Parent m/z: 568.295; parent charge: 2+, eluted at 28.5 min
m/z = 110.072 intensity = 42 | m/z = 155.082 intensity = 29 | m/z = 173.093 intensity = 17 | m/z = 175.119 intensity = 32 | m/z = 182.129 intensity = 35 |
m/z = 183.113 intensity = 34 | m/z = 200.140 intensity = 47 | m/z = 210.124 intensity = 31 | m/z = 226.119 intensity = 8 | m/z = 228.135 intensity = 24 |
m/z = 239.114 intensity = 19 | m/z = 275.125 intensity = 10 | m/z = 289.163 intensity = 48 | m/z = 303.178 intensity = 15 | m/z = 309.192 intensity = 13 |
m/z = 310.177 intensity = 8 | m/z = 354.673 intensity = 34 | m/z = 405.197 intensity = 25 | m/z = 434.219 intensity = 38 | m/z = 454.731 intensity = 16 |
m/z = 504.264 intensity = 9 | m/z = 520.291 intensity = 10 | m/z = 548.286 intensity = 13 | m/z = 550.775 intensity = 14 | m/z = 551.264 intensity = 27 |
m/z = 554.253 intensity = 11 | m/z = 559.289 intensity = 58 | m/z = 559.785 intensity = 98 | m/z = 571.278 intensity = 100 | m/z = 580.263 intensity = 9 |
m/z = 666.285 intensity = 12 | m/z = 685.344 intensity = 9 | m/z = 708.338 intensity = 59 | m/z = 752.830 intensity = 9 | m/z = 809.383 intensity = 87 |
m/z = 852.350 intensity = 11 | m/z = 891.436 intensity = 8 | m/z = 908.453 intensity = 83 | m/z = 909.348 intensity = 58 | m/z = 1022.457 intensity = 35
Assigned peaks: 110.072 immonium H | 175.119 y1 | 200.140 a2 | 210.124 b2-H2O | 228.135 b2 | 239.114 int(TH) | 275.125 int(HH) | 303.178 y2 | 309.192 b3-H2O | 310.177 b3-NH3 | 354.673 y5^2+ | 405.197 y6^2+ | 434.219 y3 | 454.731 y7^2+ | 504.264 y8^2+ | 548.286 b5-NH3 | 554.253 y4-NH3 | 559.289 precursor-H2O^2+ | 559.785 precursor-NH3^2+ | 571.278 y4 | 685.344 b6-NH3 | 708.338 y5 | 809.383 y6 | 891.436 y7-NH3 | 908.453 y7
Hits: {"QVVTHHMQR": "confident"}
Modified residues: none; Chemical formula: C47H78N18O13S; Monoisotopic mass: 1134.5716 Da; Explained intensity: 71%; Observed mass: 1134.575 Da

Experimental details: Origin (species): Homo sapiens. Tandem mass spectra were obtained by HCD.